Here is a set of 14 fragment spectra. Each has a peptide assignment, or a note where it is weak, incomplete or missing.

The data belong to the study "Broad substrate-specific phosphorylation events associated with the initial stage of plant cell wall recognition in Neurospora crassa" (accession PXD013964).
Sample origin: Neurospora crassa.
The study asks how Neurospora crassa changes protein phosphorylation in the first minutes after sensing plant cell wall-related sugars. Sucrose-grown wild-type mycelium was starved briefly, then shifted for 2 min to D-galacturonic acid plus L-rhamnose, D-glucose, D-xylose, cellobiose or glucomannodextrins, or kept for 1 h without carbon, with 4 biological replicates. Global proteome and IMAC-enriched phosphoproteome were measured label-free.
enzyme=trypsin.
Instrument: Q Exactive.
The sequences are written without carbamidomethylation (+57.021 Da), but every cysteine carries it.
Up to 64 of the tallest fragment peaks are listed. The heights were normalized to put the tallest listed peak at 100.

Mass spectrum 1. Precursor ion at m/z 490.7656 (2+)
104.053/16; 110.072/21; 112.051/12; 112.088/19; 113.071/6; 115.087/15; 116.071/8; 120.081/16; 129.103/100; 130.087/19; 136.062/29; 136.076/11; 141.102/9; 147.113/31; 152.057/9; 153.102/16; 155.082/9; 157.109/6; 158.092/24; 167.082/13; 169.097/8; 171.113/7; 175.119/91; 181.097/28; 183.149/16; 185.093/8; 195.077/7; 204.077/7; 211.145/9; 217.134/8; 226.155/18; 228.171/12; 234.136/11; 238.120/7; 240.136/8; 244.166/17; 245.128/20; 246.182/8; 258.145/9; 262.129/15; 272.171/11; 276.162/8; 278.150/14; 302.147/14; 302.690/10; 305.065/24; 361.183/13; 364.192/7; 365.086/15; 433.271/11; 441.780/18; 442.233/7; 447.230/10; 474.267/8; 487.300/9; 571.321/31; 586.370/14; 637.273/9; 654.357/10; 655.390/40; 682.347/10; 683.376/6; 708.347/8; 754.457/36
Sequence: KVS(+79.97)VQLAR
P(correct): 0.90
Molecular formula: C39H74N13O14P | Calculated mass: 979.5216 Da | Matched intensity: 27% | Bonds covered: 4 of 7
Assignments: 112.088 [Imm-R-NH3], 157.109 [y1-H2O+], 158.092 [y1-NH3+], 175.119 [y1+], 211.145 [b2-NH3+], 228.171 [b2+], 441.780 [precursor-H3PO4++], 487.300 [y4+], 586.370 [y5+], 655.390 [y6-H3PO4+], 754.457 [y7-H3PO4+]

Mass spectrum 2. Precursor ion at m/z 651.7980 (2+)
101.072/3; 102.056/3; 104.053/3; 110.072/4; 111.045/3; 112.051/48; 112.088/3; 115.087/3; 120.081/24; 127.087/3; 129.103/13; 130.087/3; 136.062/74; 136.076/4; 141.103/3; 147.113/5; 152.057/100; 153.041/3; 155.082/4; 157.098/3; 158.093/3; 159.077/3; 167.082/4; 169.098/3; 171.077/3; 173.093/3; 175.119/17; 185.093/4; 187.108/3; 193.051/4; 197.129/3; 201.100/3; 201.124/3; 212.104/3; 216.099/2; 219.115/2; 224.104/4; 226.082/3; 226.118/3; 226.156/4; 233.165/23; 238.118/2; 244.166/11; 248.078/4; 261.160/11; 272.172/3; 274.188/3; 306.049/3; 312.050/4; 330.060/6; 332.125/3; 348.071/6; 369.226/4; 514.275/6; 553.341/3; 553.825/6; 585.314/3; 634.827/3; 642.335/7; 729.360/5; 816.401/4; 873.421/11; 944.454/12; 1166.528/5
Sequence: LFAGSSGAGGGS(+79.97)VR
P(correct): 0.98
Molecular formula: C51H84N17O21P | Calculated mass: 1301.5765 Da | Matched intensity: 25% | Bonds covered: 3 of 13
Assignments: 112.088 [Imm-R-NH3], 120.081 [Imm-F], 158.093 [y1-NH3+], 175.119 [y1+], 216.099 [internal AGS], 233.165 [a2+], 261.160 [b2+], 274.188 [y2+], 514.275 [y6-H3PO4+], 585.314 [y7-H3PO4+], 642.335 [y8-H3PO4+], 729.360 [y9-H3PO4+], 816.401 [y10-H3PO4+], 873.421 [y11-H3PO4+], 944.454 [y12-H3PO4+]

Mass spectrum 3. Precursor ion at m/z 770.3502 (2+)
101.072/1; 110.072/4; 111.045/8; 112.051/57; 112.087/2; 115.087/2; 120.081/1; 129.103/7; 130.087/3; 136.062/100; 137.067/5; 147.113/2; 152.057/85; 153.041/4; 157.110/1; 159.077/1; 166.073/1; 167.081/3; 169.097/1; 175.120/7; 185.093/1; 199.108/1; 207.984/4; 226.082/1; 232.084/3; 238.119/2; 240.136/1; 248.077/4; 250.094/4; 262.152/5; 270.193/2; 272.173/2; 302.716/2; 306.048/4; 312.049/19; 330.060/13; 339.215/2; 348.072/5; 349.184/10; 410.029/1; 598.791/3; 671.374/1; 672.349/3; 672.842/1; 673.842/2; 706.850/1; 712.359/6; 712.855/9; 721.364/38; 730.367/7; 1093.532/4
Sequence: RLSAGGNS(+79.97)VGPDSSR
P(correct): 0.55
Other candidates: RLS(+79.97)AGGNSVGPDSSR 0.35
Too few site-determining ions to place the modification firmly.
Assignments (top candidate): 112.087 [Imm-R-NH3], 157.110 [y1-H2O+], 175.120 [y1+], 262.152 [y2+], 270.193 [b2+], 339.215 [b3-H2O+], 349.184 [y3+], 721.364 [precursor-H3PO4++], 1093.532 [b12-H3PO4+]

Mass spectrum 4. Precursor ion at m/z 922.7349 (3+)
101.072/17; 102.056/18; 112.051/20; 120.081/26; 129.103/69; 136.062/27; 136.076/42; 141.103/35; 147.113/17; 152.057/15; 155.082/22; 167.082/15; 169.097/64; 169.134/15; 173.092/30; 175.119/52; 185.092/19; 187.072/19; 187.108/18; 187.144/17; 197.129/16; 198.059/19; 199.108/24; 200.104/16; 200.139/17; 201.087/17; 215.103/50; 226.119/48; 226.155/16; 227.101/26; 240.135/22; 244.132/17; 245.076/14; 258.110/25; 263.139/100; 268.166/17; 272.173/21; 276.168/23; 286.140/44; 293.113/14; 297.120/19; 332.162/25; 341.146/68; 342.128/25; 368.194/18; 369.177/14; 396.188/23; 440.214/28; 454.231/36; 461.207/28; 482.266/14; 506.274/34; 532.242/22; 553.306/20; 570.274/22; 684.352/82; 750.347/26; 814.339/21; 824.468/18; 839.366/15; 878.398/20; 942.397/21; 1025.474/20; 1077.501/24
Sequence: VDAATLPAY(+79.97)EAGSVAEAQQEDFM(+15.99)TR
P(correct): 0.35
Other candidates: VDAATLPAYEAGS(+79.97)VAEAQQEDFM(+15.99)TR 0.30; VDAAT(+79.97)LPAYEAGSVAEAQQEDFM(+15.99)TR 0.20
Too few site-determining ions to place the modification firmly.
Assignments (top candidate): 101.072 [Imm-Q], 102.056 [Imm-E], 120.081 [Imm-F], 136.076 [Imm-Y], 175.119 [y1+], 187.108 [a2+], 215.103 [b2+], 258.110 [internal DAA], 276.168 [y2+], 286.140 [b3+], 440.214 [b5-H2O+], 506.274 [y4-CH4SO+], 553.306 [b6-H2O+], 570.274 [y4+], 750.347 [y6-CH4SO+], 814.339 [y6+], 878.398 [y7-CH4SO+], 942.397 [y7+], 1077.501 [y9-CH4SO+]

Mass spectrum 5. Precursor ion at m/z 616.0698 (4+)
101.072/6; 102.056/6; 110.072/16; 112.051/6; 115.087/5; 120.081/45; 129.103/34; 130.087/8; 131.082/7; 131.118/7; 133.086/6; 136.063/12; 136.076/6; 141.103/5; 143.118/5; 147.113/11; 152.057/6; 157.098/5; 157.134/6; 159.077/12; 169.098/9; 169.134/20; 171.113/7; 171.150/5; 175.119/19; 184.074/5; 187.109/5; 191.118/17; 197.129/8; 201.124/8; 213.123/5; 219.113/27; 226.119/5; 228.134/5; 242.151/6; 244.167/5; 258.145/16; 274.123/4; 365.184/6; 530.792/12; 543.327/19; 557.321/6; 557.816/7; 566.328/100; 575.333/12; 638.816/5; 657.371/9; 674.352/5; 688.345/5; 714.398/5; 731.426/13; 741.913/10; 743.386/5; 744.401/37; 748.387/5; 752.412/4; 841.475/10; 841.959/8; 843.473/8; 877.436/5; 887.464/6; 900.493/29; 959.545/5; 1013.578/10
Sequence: SAVVEPVGAAPAVS(+79.97)SARTPPRFSK
P(correct): 0.40
Other candidates: SAVVEPVGAAPAVSS(+79.97)ARTPPRFSK 0.25; SAVVEPVGAAPAVSSART(+79.97)PPRFSK 0.20
Too few site-determining ions to place the modification firmly.
Assignments (top candidate): 102.056 [Imm-E], 120.081 [Imm-F], 129.103 [y1-H2O+], 130.087 [y1-NH3+], 131.082 [a2+], 147.113 [y1+], 159.077 [b2+], 258.145 [b3+], 714.398 [y6-NH3+], 731.426 [y6+], 741.913 [y14-H3PO4++], 743.386 [b22+++], 841.475 [y17-H3PO4++]

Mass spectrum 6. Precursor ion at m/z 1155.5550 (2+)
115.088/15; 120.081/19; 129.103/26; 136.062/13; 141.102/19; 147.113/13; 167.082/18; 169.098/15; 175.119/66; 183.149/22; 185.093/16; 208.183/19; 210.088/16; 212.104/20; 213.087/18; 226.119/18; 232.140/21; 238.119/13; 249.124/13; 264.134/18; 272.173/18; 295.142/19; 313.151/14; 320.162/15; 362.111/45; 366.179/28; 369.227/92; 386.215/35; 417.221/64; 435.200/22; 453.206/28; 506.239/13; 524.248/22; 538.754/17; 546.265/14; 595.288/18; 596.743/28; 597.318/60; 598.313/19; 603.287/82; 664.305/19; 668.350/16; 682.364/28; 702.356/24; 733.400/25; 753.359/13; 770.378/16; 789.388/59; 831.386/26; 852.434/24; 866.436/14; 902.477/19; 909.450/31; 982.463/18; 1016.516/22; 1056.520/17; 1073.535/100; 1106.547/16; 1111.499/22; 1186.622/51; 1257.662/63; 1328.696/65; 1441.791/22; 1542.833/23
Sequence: ASS(+79.97)VGSAQTLAALGNLSVGEGQGR
P(correct): 0.50
Other candidates: ASSVGS(+79.97)AQTLAALGNLSVGEGQGR 0.25; AS(+79.97)SVGSAQTLAALGNLSVGEGQGR 0.20
Too few site-determining ions to place the modification firmly.
Assignments (top candidate): 175.119 [y1+], 232.140 [y2+], 417.221 [y4+], 546.265 [y5+], 603.287 [y6+], 702.356 [y7+], 789.388 [y8+], 902.477 [y9+], 1016.516 [y10+], 1056.520 [y11-NH3+], 1073.535 [y11+], 1186.622 [y12+], 1257.662 [y13+], 1328.696 [y14+], 1441.791 [y15+], 1542.833 [y16+]

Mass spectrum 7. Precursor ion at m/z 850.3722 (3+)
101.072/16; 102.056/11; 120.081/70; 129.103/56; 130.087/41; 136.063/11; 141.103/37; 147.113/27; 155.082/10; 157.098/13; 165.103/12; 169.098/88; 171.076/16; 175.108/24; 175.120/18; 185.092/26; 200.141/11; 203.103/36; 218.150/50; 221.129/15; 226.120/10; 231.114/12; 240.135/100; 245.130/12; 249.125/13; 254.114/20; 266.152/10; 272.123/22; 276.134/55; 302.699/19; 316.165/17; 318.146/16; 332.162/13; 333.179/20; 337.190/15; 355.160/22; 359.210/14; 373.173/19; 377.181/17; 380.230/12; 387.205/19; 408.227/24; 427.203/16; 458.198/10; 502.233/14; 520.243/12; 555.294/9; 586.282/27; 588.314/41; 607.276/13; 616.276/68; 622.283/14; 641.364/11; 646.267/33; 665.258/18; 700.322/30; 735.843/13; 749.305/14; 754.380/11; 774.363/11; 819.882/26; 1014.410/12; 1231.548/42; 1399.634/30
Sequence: TTSTFQFPAAPAPGSSEKS(+79.97)EDDAK
P(correct): 0.90
Molecular formula: C106H162N27O44P | Calculated mass: 2548.1007 Da | Matched intensity: 78% | Bonds covered: 6 of 23
Assignments: 101.072 [Imm-Q], 102.056 [Imm-E], 120.081 [Imm-F], 129.103 [y1-H2O+], 130.087 [y1-NH3+], 141.103 [internal PA-CO], 147.113 [y1+], 155.082 [internal PG], 169.098 [internal PA], 175.108 [a2+], 185.092 [b2-H2O+], 200.141 [y2-H2O+], 203.103 [b2+], 218.150 [y2+], 221.129 [internal TF-CO], 226.120 [internal APG], 231.114 [internal TF-H2O], 240.135 [internal PAA], 245.130 [internal FP], 249.125 [internal TF], 266.152 [internal PAP], 272.123 [b3-H2O+], 276.134 [internal FQ], 316.165 [internal FPA], 333.179 [y3+], 337.190 [internal PAAP], 373.173 [b4-H2O+], 377.181 [internal TFQ], 387.205 [internal FPAA], 408.227 [internal PAAPA], 520.243 [b5-H2O+], 586.282 [internal PGSSEK], 616.276 [y12-H3PO4++], 646.267 [y6-H3PO4+], 665.258 [y12++], 700.322 [y14-H3PO4++], 735.843 [y15-H3PO4++], 749.305 [y14++], 774.363 [y7-H3PO4+], 819.882 [y17-H3PO4++], 1231.548 [y12-H3PO4+], 1399.634 [y14-H3PO4+]

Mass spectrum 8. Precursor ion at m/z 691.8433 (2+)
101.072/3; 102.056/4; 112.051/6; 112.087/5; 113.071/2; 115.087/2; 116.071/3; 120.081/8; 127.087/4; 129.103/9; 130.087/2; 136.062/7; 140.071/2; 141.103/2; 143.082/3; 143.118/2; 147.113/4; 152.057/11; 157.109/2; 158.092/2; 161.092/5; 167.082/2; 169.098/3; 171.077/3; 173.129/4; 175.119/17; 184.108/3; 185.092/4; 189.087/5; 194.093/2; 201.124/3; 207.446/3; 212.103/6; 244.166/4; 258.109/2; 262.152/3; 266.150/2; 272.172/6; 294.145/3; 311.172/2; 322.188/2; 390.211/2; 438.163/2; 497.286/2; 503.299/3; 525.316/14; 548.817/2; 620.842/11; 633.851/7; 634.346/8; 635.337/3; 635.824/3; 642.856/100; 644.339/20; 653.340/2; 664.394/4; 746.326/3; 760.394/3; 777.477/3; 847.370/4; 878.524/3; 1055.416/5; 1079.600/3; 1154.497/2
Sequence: TSSNTLRPAIS(+79.97)R
P(correct): 0.90
Molecular formula: C53H96N19O22P | Calculated mass: 1381.6715 Da | Matched intensity: 44% | Bonds covered: 3 of 11
Assignments: 112.087 [Imm-R-NH3], 141.103 [internal PA-CO], 157.109 [y1-H2O+], 158.092 [y1-NH3+], 161.092 [a2+], 169.098 [internal PA], 171.077 [b2-H2O+], 175.119 [y1+], 189.087 [b2+], 258.109 [b3-H2O+], 525.316 [y5-H3PO4+], 548.817 [y10-H3PO4++], 642.856 [precursor-H3PO4++], 760.394 [b7+]

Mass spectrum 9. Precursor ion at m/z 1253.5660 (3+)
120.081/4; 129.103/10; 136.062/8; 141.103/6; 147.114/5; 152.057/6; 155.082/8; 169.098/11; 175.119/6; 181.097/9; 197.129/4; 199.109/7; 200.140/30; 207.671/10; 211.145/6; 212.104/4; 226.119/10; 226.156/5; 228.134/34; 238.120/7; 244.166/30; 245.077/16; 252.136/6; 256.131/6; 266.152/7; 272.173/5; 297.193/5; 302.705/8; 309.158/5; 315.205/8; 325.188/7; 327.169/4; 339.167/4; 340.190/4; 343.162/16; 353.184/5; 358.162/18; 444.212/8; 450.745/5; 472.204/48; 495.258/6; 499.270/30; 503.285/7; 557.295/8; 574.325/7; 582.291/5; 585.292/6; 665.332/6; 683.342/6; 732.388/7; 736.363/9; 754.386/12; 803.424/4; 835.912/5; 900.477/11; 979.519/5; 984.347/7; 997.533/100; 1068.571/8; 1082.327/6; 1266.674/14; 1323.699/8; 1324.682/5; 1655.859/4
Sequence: NIDEIPLEDSDDDDIGPAVGSS(+79.97)TGPTAPPASAASTAPK
P(correct): 0.30
Other candidates: NIDEIPLEDSDDDDIGPAVGS(+79.97)STGPTAPPASAASTAPK 0.25; NIDEIPLEDS(+79.97)DDDDIGPAVGSSTGPTAPPASAASTAPK 0.25; NIDEIPLEDSDDDDIGPAVGSST(+79.97)GPTAPPASAASTAPK 0.10
Too few site-determining ions to place the modification firmly.
Assignments (top candidate): 129.103 [y1-H2O+], 141.103 [internal PA-CO], 147.114 [y1+], 155.082 [internal GP], 169.098 [internal PA], 181.097 [internal PT-H2O], 199.109 [internal PT], 200.140 [a2+], 211.145 [internal IP], 226.119 [internal GPA], 226.156 [y2-H2O+], 228.134 [b2+], 238.120 [internal TGP-H2O], 244.166 [y2+], 245.077 [internal DE], 256.131 [internal TGP], 266.152 [internal APP], 297.193 [y3-H2O+], 315.205 [y3+], 325.188 [internal GPAV], 327.169 [internal GPTA], 340.190 [internal EIP], 343.162 [b3+], 353.184 [internal PPAS], 358.162 [internal IDE], 444.212 [a4+], 450.745 [y10++], 472.204 [b4+], 495.258 [internal PPASAA], 499.270 [y11++], 503.285 [y5+], 557.295 [y6-NH3+], 574.325 [y6+], 585.292 [b5+], 732.388 [y8+], 803.424 [y9+], 900.477 [y10+], 979.519 [y11-H2O+], 997.533 [y11+], 1068.571 [y12+], 1266.674 [y14+], 1323.699 [y15+]

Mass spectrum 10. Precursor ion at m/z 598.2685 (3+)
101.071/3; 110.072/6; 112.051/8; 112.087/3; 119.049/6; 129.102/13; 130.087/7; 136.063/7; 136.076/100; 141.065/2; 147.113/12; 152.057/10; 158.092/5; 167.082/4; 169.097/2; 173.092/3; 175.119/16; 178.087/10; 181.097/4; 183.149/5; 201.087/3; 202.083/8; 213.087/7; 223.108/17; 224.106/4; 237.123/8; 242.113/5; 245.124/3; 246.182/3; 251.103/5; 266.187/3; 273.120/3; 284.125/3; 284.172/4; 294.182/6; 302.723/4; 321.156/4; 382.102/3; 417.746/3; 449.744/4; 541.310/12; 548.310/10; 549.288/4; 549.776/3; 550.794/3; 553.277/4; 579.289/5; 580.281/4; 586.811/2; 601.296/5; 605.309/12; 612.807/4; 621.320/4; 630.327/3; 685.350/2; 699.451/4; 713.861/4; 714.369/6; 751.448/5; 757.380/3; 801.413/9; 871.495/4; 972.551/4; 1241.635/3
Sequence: YSGGASS(+79.97)MTGDRPVTVK
P(correct): 0.90
Other candidates: YSGGAS(+79.97)SMTGDRPVTVK 0.05
Too few site-determining ions to place the modification firmly.
Molecular formula: C71H118N21O29PS | Calculated mass: 1791.7863 Da | Matched intensity: 42% | Bonds covered: 6 of 16
Assignments (top candidate): 112.087 [Imm-R-NH3], 129.102 [y1-H2O+], 130.087 [y1-NH3+], 136.076 [Imm-Y], 147.113 [y1+], 202.083 [internal SGG], 223.108 [a2+], 246.182 [y2+], 251.103 [b2+], 273.120 [internal SGGA], 586.811 [y11-H3PO4++], 630.327 [y12-H3PO4++], 699.451 [y6+], 871.495 [y8+], 972.551 [y9+]

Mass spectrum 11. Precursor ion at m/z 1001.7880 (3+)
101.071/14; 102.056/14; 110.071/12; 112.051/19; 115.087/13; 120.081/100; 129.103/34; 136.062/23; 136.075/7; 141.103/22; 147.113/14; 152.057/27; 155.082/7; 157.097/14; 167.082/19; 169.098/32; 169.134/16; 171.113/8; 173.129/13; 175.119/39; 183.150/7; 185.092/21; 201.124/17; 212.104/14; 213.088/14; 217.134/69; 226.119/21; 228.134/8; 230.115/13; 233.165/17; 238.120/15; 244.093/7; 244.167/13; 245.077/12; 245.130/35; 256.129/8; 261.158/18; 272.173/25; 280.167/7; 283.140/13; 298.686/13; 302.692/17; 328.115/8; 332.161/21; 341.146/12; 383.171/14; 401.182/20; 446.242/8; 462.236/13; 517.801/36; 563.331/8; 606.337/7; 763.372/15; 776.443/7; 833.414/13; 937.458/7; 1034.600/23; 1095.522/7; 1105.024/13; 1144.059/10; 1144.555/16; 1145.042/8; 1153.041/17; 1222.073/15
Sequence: ISPFSSPPSSNGTPDEDSS(+79.97)PPMLPARPR
P(correct): 0.50
Other candidates: ISPFSSPPSSNGT(+79.97)PDEDSSPPMLPARPR 0.10; ISPFSSPPSSNGTPDEDS(+79.97)SPPMLPARPR 0.10; ISPFSSPPS(+79.97)SNGTPDEDSSPPMLPARPR 0.05
Too few site-determining ions to place the modification firmly.
Assignments (top candidate): 102.056 [Imm-E], 120.081 [Imm-F], 173.129 [a2+], 175.119 [y1+], 201.124 [b2+], 238.120 [internal GTP-H2O], 256.129 [internal GTP], 272.173 [y2+], 280.167 [b3-H2O+], 298.686 [y5++], 332.161 [internal SPF], 517.801 [y9++], 1034.600 [y9+], 1095.522 [y21-H3PO4++]

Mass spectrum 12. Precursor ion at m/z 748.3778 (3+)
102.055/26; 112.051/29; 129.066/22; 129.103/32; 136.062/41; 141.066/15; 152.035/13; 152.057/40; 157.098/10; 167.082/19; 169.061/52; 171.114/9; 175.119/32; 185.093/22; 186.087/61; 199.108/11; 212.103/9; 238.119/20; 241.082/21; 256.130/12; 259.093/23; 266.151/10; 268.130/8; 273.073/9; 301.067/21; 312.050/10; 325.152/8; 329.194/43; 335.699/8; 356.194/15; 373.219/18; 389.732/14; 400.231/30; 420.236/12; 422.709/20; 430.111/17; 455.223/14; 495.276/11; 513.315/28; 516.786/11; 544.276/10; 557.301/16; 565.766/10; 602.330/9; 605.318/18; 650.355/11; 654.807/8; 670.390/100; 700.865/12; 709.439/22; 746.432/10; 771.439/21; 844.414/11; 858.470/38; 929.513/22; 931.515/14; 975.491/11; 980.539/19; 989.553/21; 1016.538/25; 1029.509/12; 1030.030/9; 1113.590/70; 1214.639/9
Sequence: GQPPRS(+79.97)PTKTPSASTPSLPTR
P(correct): 0.95
Molecular formula: C92H156N29O34P | Calculated mass: 2242.1107 Da | Matched intensity: 51% | Bonds covered: 10 of 20
Assignments: 157.098 [internal PS-CO], 167.082 [internal PS-H2O], 169.061 [b2-NH3+], 171.114 [internal PT-CO], 175.119 [y1+], 185.093 [internal PS], 186.087 [b2+], 199.108 [internal PT], 238.119 [internal PSA-H2O], 256.130 [internal PSA], 335.699 [y6++], 356.194 [y3-NH3+], 373.219 [y3+], 516.786 [b10-H3PO4++], 557.301 [y11++], 565.766 [b10++], 605.318 [b6-H3PO4+], 670.390 [y6+], 771.439 [y7+], 858.470 [y8+], 929.513 [y9+], 931.515 [b9-H3PO4+], 975.491 [b19-H2O++], 980.539 [y19-H3PO4++], 1016.538 [y10+], 1029.509 [y19++], 1113.590 [y11+], 1214.639 [y12+]

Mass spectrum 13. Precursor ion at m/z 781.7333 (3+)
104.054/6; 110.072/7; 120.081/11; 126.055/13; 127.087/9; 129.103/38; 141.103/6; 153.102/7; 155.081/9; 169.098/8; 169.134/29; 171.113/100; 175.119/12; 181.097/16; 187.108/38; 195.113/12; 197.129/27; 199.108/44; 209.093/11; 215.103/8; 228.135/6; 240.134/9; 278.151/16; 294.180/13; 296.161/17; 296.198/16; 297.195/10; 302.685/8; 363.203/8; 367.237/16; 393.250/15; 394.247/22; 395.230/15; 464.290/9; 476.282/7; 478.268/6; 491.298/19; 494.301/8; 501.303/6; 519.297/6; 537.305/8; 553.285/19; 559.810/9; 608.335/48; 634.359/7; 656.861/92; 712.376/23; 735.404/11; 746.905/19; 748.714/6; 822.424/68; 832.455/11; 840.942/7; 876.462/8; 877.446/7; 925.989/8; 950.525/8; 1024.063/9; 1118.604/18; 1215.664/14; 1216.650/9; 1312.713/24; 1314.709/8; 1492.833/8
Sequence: TPPVVASTPT(+79.97)PPPAKPTAPSHGR
P(correct): 0.80
Other candidates: TPPVVAS(+79.97)TPTPPPAKPTAPSHGR 0.10; TPPVVAST(+79.97)PTPPPAKPTAPSHGR 0.10
Too few site-determining ions to place the modification firmly.
Assignments (top candidate): 110.072 [Imm-H], 141.103 [internal PA-CO], 169.098 [internal PA], 169.134 [internal PV-CO], 171.113 [a2+], 175.119 [y1+], 181.097 [b2-H2O+], 195.113 [internal PP], 197.129 [internal PV], 199.108 [b2+], 278.151 [b3-H2O+], 294.180 [internal PPV], 296.161 [b3+], 296.198 [internal PVV], 297.195 [internal PAK], 363.203 [internal PPPA], 367.237 [a4+], 393.250 [internal PPVV], 394.247 [internal PPAK], 395.230 [b4+], 464.290 [internal PPVVA], 491.298 [internal PPPAK], 494.301 [b5+], 553.285 [y5+], 559.810 [y11++], 608.335 [y12++], 634.359 [b7-H2O+], 656.861 [y13++], 735.404 [b8-H2O+], 746.905 [y15-H3PO4++], 822.424 [y8+], 832.455 [b9-H2O+], 840.942 [y17-H3PO4++], 876.462 [y18-H3PO4++], 950.525 [y9+], 1024.063 [y21-H3PO4++], 1118.604 [y11+], 1215.664 [y12+], 1312.713 [y13+]

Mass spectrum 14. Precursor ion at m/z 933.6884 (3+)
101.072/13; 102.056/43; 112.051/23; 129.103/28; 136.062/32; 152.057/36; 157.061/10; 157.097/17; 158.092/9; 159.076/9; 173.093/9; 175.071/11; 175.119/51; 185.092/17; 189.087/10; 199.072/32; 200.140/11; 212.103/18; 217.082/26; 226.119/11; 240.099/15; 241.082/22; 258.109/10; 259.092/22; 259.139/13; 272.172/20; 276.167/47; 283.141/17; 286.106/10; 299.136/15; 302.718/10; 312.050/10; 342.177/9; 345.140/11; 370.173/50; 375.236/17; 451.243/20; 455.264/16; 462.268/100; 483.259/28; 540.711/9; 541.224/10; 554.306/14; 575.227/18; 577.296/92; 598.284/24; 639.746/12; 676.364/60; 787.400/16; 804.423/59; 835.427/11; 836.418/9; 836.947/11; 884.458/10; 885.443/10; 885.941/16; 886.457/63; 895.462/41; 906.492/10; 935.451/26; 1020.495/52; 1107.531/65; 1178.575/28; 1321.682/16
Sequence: SPNALDGSDDS(+79.97)GS(+79.97)EEASSEQVDSVTR
P(correct): 0.35
Other candidates: SPNALDGS(+79.97)DDSGS(+79.97)EEASSEQVDSVTR 0.30; SPNALDGS(+79.97)DDS(+79.97)GSEEASSEQVDSVTR 0.30
Too few site-determining ions to place the modification firmly.
Assignments (top candidate): 101.072 [Imm-Q], 102.056 [Imm-E], 157.061 [internal SS-H2O], 157.097 [a2+], 158.092 [y1-NH3+], 159.076 [internal AS], 175.071 [internal SS], 175.119 [y1+], 185.092 [b2+], 189.087 [internal SE-CO], 199.072 [internal SE-H2O], 212.103 [internal PN], 217.082 [internal SE], 240.099 [internal EQ-H2O], 241.082 [internal EE-H2O], 258.109 [internal EQ], 259.092 [internal EE], 259.139 [y2-NH3+], 276.167 [y2+], 283.141 [internal PNA], 299.136 [b3+], 342.177 [a4+], 345.140 [internal SEQ], 370.173 [b4+], 375.236 [y3+], 455.264 [a5+], 462.268 [y4+], 483.259 [b5+], 577.296 [y5+], 598.284 [b6+], 676.364 [y6+], 787.400 [y7-NH3+], 804.423 [y7+], 1020.495 [y9+], 1107.531 [y10+], 1178.575 [y11+]